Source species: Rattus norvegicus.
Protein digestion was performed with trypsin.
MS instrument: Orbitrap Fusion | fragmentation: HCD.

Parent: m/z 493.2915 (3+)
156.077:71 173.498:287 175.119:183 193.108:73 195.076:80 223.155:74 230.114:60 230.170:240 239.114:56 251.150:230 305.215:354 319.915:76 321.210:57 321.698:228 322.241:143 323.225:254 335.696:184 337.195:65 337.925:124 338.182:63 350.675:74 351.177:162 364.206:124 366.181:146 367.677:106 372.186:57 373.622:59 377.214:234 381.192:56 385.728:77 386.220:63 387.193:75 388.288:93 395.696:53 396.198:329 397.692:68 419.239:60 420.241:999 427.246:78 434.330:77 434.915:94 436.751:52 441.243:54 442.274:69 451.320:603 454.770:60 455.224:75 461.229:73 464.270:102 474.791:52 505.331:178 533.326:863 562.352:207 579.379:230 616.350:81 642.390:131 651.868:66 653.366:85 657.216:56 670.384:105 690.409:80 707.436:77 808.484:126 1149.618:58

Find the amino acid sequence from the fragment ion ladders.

The precursor's neutral mass is 1476.853 Da, given m/z 493.2915 and charge 3+.

For the y series, read from the C-terminus and start from water plus a proton (19.018):
y1 451.320: +432.302 = K(+304.21)
y2 579.379: +128.059 = Q
y3 707.436: +128.057 = Q
y4 808.484: +101.048 = T
From the last y ion to the whole peptide (MH+): 669.38 = an open gap

The b-ion series, read from the N-terminus, with a start of 1.007 (one proton):
b1 420.241: +419.234 = D with the terminal +304.21
b2 533.326: +113.085 = L/I
b3 670.384: +137.058 = H

This spectrum was matched to (tmtpro)-DLHTQQK(tmtpro), which has a computed mass of 1476.855 Da. Telling L from I takes more than these masses.

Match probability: 98%
Marked peaks: 420.241 b1, 533.326 b2, 451.320 y1, 305.215 intact tag, 377.214 b4-H2O++, 251.150 int. LH, 579.379 y2, 562.352 y2-NH3, 335.696 b3++, 505.331 a2, 642.390 a3, 808.484 y4, 670.384 b3, 464.270 y5-H2O++, 690.409 y3-NH3, 707.436 y3, 223.155 int. LH-CO, 386.220 b4++, 230.114 int. TQ, 239.114 int. HT, 441.243 b5-H2O++